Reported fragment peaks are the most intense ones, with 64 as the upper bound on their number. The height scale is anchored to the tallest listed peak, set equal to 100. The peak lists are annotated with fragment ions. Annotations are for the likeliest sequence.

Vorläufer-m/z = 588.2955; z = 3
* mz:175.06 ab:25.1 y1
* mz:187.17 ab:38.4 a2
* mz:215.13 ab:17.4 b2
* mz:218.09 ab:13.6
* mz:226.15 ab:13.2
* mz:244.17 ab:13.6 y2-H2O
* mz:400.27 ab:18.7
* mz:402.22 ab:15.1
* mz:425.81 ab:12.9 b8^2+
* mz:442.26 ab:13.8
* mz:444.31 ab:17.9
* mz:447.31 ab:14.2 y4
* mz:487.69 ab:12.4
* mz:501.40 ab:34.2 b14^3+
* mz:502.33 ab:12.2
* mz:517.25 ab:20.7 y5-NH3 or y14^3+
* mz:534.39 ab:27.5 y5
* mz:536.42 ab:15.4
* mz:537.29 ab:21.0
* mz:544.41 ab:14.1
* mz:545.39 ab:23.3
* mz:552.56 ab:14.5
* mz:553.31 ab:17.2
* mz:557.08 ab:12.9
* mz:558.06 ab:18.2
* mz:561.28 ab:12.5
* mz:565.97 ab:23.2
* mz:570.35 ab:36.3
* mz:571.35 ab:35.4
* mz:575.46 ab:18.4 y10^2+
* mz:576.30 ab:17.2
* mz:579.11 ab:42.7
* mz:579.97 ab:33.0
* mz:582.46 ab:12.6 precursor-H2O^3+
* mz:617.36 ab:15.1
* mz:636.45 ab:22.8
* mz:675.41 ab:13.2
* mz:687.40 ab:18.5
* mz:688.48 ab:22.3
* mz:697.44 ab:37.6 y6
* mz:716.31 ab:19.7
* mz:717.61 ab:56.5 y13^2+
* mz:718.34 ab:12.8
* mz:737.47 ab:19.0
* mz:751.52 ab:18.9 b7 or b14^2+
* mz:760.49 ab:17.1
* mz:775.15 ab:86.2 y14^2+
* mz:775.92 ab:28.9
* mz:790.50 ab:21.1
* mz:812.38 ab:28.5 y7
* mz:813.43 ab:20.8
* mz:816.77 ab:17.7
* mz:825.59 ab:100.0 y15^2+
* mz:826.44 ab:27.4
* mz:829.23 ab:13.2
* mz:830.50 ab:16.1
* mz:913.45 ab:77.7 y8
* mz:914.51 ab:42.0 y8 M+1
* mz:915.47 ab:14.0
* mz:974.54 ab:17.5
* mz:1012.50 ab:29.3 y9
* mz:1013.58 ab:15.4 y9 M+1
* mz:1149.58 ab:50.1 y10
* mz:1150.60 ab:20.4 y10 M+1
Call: LTDGKVHVTDYSNASR, probability 0.99
Mods: none
Calculated mass: 1761.8646 Da
Backbone bonds with an ion: 12 of 15
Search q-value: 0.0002
Precursor neutral mass: 1761.865 Da

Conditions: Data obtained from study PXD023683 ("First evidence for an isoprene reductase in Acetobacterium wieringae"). Conditions of this sample: organism: enrichment culture (Acetobacterium wieringae and Comamonas sp.); material: cells; medium: H2/bicarbonate minimal medium; treatment: no isoprene; time: 10 days. Protease: trypsin. The mass spectrometer used was Orbitrap Fusion Lumos, with HCD as the fragmentation method. Fragment masses are of low resolution, good to about 0.5 m/z.